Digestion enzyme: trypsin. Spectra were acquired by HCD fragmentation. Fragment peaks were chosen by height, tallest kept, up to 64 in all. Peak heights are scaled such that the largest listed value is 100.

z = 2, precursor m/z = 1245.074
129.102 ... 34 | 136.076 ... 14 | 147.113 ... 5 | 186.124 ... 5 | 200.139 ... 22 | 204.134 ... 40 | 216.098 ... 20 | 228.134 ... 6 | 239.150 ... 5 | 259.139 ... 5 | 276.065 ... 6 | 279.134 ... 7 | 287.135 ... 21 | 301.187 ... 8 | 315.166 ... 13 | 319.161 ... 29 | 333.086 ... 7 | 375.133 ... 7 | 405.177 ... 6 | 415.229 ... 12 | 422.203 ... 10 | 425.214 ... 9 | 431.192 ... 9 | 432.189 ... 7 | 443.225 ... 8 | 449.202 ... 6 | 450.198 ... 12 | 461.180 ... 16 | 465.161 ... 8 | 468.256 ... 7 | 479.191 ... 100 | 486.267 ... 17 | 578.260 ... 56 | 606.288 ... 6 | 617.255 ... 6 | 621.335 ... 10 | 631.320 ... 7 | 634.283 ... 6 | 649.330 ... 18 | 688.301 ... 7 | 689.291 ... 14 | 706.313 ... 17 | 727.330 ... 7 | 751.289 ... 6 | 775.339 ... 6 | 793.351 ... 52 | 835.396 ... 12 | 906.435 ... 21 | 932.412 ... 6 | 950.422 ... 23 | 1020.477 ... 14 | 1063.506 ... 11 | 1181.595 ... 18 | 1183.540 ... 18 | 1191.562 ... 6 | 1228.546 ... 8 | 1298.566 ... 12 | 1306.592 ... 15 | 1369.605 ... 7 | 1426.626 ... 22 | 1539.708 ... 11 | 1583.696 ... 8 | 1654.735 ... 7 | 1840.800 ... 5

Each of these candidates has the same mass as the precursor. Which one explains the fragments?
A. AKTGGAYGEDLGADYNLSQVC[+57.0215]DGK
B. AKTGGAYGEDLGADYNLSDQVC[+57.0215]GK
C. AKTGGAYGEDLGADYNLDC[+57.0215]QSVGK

Candidate A. How many b and y ions does each candidate match? 27 for A, 24 for B and 23 for C.

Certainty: 0.99
Fragment matches: y1-H2O+ (129.102) | Imm-Y (136.076) | y1+ (147.113) | y2-H2O+ (186.124) | b2+ (200.139) | y2+ (204.134) | internal-SQ (216.098) | internal-NL (228.134) | internal-C[+57.0215]D (276.065) | internal-TGGA (287.135) | b3+ (301.187) | internal-NLS (315.166) | y3+ (319.161) | internal-C[+57.0215]DG (333.086) | internal-VC[+57.0215]D (375.133) | b5+ (415.229) | internal-NLSQ (443.225) | y4-H2O+ (461.180) | internal-YGED (465.161) | b6-H2O+ (468.256) | y4+ (479.191) | b6+ (486.267) | y5+ (578.260) | a7+ (621.335) | b7-H2O+ (631.320) | b7+ (649.330) | y6-H2O+ (688.301) | y6-NH3+ (689.291) | y6+ (706.313) | y7-H2O+ (775.339) | y7+ (793.351) | b9+ (835.396) | y8+ (906.435) | b10-H2O+ (932.412) | b10+ (950.422) | y9+ (1020.477) | b11+ (1063.506) | y10+ (1183.540) | b13+ (1191.562) | y11+ (1298.566) | b14+ (1306.592) | y12+ (1369.605) | y13+ (1426.626) | y14+ (1539.708) | b16+ (1583.696) | y15+ (1654.735) | y17+ (1840.800)